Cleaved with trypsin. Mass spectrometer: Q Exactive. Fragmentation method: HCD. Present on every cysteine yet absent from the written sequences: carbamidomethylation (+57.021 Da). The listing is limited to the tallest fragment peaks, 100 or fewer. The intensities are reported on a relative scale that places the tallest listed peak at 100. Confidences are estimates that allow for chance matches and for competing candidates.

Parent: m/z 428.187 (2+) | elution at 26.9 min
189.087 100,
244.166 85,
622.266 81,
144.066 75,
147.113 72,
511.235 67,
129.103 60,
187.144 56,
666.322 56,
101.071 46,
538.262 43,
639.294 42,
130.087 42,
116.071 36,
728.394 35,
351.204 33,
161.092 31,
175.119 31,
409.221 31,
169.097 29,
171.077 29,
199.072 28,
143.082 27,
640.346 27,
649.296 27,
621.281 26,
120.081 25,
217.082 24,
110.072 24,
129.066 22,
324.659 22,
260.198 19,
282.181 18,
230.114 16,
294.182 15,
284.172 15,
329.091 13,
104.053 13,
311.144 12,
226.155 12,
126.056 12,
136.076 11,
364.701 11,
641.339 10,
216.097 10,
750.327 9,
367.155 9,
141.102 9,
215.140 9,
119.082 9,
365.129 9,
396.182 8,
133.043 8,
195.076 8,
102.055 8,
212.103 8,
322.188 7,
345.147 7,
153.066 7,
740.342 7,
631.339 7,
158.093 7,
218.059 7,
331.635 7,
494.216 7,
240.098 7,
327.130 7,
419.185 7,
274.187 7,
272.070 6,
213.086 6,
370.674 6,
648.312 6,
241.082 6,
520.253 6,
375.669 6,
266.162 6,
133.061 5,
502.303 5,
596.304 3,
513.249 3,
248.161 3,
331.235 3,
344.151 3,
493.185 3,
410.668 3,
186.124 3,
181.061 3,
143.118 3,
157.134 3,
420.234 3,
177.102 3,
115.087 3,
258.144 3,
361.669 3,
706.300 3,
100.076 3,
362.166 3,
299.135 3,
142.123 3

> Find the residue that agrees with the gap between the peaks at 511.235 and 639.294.
For a gap of 128.059, the match is glutamine (Q), with residue mass 128.059.

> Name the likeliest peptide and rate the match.
DTQCGFK (high)

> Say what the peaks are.
y1 147.113 | y2 294.182 | y3 351.204 | y4 511.235 | y5 639.294 | y6 740.342 | y6++ 370.674 | b2 217.082 | y1-H2O 129.103 | y1-NH3 130.087 | y5-NH3 622.266 | y6-H2O++ 361.669 | b2-H2O 199.072 | b3-H2O 327.130 | a2 189.087 | prec-H2O++ 419.185 | internal-CGF 365.129 | internal-QCGF 493.185 | Imm-Q 101.071 | Imm-F 120.081 | Imm-C(cam) 133.043

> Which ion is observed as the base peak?
The signal at m/z 189.087 is annotated a2: the first 2 residues (DT), charge 1+, minus CO.